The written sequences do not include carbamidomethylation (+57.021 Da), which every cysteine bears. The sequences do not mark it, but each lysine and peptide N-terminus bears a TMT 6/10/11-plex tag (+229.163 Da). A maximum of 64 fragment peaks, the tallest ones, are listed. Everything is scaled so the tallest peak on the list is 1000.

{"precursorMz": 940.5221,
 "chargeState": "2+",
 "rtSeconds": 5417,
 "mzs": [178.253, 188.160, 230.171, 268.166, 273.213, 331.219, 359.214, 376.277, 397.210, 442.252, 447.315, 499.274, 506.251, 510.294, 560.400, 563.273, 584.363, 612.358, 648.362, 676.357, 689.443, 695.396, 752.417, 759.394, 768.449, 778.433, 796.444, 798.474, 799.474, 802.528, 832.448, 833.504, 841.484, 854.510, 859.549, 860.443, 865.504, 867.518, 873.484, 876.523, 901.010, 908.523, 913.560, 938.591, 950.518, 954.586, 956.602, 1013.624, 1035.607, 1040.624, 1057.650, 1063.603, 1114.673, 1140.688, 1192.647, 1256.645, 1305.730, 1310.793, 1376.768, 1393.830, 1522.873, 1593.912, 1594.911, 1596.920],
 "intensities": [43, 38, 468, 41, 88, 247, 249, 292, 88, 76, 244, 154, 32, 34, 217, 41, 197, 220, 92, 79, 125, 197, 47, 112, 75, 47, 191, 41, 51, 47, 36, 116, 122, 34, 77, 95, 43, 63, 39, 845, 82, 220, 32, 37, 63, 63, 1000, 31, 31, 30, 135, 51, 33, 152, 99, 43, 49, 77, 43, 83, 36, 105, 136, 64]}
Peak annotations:
376.277: y_1
447.315: y_2
560.400: y_3
689.443: y_4
802.528: y_5
859.549: y_6
956.602: y_7
1057.650: y_8
359.214: b_1
506.251: b_2
563.273: b_3
676.357: b_4
938.591: y_7-H2O
1040.624: y_8-NH3
1140.688: y_9-CH4SO
1310.793: y_11-CH4SO
752.417: y_12-H2O^2
442.252: b_2-CH4SO
499.274: b_3-CH4SO
612.358: b_4-CH4SO
759.394: b_5-CH4SO
860.443: b_6-CH4SO
1256.645: b_10-CH4SO
331.219: a_1
648.362: a_4
908.523: prec-CH4SO^2
268.166: int(PGL)
397.210: int(PGLE)
510.294: int(PGLEL)
230.171: tag ion
Peptide: EM[Oxidation]GLM[Oxidation]TPGLELAK (very high)
Formula: C76[13C]8H144N16[15N]2O25S2 | Monoisotopic mass: 1879.0201 Da | Mass error: +5.1 ppm | Share of listed intensity explained: 59% | Cleavages seen: 12 of 12 | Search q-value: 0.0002 | Protein match: 6-phosphogluconate dehydrogenase NAD-binding (Dhaf_1318, B8G256) | Position in protein: 254-266 | Protein's organism: Desulfitobacterium hafniense

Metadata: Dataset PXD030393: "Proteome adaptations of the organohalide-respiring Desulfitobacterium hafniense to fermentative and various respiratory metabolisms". Species of origin: Desulfitobacterium hafniense DCB-2. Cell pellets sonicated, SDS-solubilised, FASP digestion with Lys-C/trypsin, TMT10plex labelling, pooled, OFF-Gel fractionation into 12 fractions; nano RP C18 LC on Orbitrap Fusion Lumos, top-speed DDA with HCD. Experimental condition: strain: DCB-2; material: cells; extract: OFF-Gel peptide fraction; fraction: 02. Protein cleavage by trypsin. Which instrument and fragmentation? Orbitrap Fusion Lumos and HCD.